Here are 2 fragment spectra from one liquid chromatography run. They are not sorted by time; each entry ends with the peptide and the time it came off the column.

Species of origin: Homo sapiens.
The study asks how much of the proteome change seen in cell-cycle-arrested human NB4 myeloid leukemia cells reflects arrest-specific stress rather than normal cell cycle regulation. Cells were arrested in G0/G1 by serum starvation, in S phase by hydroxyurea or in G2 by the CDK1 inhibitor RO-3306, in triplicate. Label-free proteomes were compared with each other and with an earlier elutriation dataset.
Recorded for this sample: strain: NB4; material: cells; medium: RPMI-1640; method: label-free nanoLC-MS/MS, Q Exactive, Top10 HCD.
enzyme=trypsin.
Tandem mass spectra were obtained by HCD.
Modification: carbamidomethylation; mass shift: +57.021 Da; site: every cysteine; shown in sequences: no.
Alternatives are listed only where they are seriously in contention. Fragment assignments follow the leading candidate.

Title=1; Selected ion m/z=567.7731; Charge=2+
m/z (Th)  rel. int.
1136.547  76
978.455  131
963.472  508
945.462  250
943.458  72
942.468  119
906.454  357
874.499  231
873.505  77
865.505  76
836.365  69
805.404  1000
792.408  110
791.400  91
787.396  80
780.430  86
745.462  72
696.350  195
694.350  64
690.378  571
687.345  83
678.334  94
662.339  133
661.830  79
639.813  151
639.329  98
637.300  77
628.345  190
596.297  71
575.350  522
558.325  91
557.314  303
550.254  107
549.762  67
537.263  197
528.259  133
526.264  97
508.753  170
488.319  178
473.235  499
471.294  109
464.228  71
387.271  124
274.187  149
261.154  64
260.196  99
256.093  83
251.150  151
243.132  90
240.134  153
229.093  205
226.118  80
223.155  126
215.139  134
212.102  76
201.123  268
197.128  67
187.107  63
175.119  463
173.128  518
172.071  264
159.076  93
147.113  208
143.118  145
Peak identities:
y1 +R	175.119
y2 +V	274.187
y3 +L	387.271
y4 +T	488.319
y5 +S	575.350
y6 +D	690.378
y7 +D	805.404
y8 +T	906.454
y9 +G	963.472
b2 +(carb)-GA	172.071
b3 +G	229.093
y4-NH3	471.294
y5-NH3	558.325
y7-H2O	787.396
y9-H2O	945.462
y9-H2O^2+	473.235
y10-H2O^2+	508.753
internal GT	159.076
internal TL-H2O	197.128
internal TL	215.139
Matches:
1. (carb)-GAGTDDSTLVR: confident
Recorded at 51.5 min

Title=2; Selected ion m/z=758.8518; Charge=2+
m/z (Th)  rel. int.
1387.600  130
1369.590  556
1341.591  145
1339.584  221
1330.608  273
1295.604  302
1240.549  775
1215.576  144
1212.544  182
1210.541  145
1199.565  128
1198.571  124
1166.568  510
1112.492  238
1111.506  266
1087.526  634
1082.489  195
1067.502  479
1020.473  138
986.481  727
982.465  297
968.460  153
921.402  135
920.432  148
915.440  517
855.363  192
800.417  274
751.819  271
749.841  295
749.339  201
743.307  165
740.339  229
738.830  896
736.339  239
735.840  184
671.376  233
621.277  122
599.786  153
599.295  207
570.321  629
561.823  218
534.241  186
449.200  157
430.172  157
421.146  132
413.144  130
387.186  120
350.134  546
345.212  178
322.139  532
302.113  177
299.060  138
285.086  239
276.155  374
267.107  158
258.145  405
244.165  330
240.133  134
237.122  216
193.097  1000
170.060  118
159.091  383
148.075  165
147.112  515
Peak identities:
y1 +K	147.112
y2 +P	244.165
y3 +T	345.212
y6 +PGA	570.321
y7 +T	671.376
y8 +Q(deam)	800.417
y9 +D	915.440
y10 +A	986.481
y11 +T	1087.526
y12 +Q	1215.576
y13 +D	1330.608
b2 +WD	302.113
b3 +Q	430.172
y10-H2O	968.460
y12-H2O^2+	599.295
y12-NH3^2+	599.786
b3-NH3	413.144
precursor-H2O^2+	749.841
immonium W	159.091
Matches:
1. WDQTADQ(deam)TPGATPK: confident
Recorded at 44.6 min